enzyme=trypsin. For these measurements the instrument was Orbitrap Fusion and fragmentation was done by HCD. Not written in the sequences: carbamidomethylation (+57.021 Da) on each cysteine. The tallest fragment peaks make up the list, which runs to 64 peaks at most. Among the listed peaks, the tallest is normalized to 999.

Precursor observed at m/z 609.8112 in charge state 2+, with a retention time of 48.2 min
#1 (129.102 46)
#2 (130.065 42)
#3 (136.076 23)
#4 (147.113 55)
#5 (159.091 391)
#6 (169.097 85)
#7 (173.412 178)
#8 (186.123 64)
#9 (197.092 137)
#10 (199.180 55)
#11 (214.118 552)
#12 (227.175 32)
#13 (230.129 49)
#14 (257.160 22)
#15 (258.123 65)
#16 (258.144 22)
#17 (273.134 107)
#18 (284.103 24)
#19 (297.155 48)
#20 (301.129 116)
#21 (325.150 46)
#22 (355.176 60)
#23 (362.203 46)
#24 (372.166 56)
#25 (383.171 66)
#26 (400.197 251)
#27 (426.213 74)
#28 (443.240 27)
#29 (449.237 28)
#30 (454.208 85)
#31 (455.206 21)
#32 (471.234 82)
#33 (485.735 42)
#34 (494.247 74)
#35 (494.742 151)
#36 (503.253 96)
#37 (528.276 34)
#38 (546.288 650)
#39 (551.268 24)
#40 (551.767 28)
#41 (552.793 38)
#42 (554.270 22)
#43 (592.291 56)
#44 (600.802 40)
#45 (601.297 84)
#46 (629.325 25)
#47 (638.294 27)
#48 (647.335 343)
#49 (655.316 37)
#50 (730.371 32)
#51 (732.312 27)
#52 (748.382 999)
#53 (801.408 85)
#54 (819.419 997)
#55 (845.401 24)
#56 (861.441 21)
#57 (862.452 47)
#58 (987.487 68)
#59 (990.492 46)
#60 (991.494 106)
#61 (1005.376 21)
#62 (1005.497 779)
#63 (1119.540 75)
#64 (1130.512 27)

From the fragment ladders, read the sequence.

At charge 2+, a precursor m/z of 609.8112 gives a neutral mass of 1217.608 Da.

From the C-terminus, the y series, with water plus one proton (19.018) as its origin:
y1 147.113: +128.095 = K
y3 362.203: +215.090 = a gap consistent with N + T, or Q + S
y4 449.237: +87.034 = S
y5 546.288: +97.051 = P
y6 647.335: +101.047 = T
y7 748.382: +101.047 = T
y8 819.419: +71.037 = A
y9 1005.497: +186.078 = W
y10 1119.540: +114.043 = N
From the last y ion to the whole peptide (MH+): 99.08 = V

From a start of one proton (1.007), the b ions read from the N-terminal end:
b2 214.118: +213.111 = a gap consistent with G + R, or N + V
b3 400.197: +186.079 = W
b4 471.234: +71.037 = A

Combined: VNWATTPS{215.090}K. These steps give only the mass of each gap.

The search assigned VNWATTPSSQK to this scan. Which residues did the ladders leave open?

SQ accounts for the 215.090 gap (calc. 215.091).
Peptide mass: 1217.604 Da (calculated).

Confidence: 0.99
Peak annotations: 129.102 [y1-H2O], 147.113 [y1], 159.091 [W immonium], 186.123 [a2], 197.092 [b2-NH3], 214.118 [b2], 230.129 [internal WA-CO], 257.160 [y2-H2O], 258.123 [internal WA], 258.144 [y2-NH3], 273.134 [internal NW-CO], 301.129 [internal NW], 362.203 [y3], 372.166 [internal NWA], 383.171 [b3-NH3], 400.197 [b3], 443.240 [a4], 449.237 [y4], 454.208 [b4-NH3], 471.234 [b4], 494.247 [y9-H2O++], 494.742 [y9-NH3++], 503.253 [y9++], 528.276 [y5-H2O], 546.288 [y5], 551.268 [y10-H2O++], 551.767 [y10-H2O++ 13C], 554.270 [b5-H2O], 600.802 [precursor-H2O++], 601.297 [precursor-NH3++], 629.325 [y6-H2O], 647.335 [y6], 655.316 [b6-H2O], 730.371 [y7-H2O], 748.382 [y7], 801.408 [y8-H2O], 819.419 [y8], 987.487 [y9-H2O], 1005.497 [y9], 1119.540 [y10]